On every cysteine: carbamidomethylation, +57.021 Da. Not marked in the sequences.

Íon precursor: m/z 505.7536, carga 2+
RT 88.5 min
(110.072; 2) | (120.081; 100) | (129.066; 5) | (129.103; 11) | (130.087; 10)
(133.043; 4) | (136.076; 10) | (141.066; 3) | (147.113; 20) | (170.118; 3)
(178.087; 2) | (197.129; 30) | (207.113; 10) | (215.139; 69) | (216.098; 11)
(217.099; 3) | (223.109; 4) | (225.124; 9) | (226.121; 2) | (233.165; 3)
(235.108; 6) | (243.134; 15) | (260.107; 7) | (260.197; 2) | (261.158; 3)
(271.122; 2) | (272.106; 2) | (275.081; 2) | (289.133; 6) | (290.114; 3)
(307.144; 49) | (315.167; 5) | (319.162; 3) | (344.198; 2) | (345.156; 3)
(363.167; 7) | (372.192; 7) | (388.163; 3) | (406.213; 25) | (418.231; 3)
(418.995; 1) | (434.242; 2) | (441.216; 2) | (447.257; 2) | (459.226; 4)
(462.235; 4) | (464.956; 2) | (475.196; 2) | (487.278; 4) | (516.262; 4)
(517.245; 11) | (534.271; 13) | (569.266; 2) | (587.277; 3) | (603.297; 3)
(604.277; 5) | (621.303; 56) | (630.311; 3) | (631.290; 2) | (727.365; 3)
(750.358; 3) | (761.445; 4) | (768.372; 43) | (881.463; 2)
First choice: ELFSQVCK
Assignment confidence: 0.99
Bonds covered: 7 of 7; Protein: Ubiquitin carboxyl-terminal hydrolase 16 (USP16, Q9Y5T5); Taxon: Homo sapiens
Ions assigned: {"120.081": "imm(F)", "129.103": "y1-H2O", "130.087": "y1-NH3", "133.043": "imm(C(cam))", "147.113": "y1", "207.113": "int(FS-CO)", "215.139": "a2", "216.098": "int(SQ)", "217.099": "int(FS-H2O)", "225.124": "b2-H2O", "233.165": "int(LF-CO)", "235.108": "int(FS)", "243.134": "b2", "260.107": "int(VC)", "261.158": "int(LF)", "289.133": "y2-H2O", "290.114": "y2-NH3", "307.144": "y2", "315.167": "int(SQV)", "345.156": "int(FSQ-H2O)", "363.167": "int(FSQ)", "372.192": "b3-H2O", "388.163": "int(QVC)", "406.213": "y3", "459.226": "b4-H2O", "462.235": "int(FSQV)", "475.196": "int(SQVC)", "516.262": "y4-H2O", "517.245": "y4-NH3", "534.271": "y4", "603.297": "y5-H2O", "604.277": "y5-NH3", "621.303": "y5", "750.358": "y6-H2O", "768.372": "y6", "881.463": "y7"}

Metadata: Source organism: Homo sapiens. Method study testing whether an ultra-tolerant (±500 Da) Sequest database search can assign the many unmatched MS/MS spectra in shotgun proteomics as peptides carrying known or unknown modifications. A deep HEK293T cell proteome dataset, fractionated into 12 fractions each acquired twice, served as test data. The sample: strain: HEK293T; material: cells; method: Q Exactive, data-dependent MS/MS. Digestion enzyme: trypsin. The data were collected using HCD fragmentation.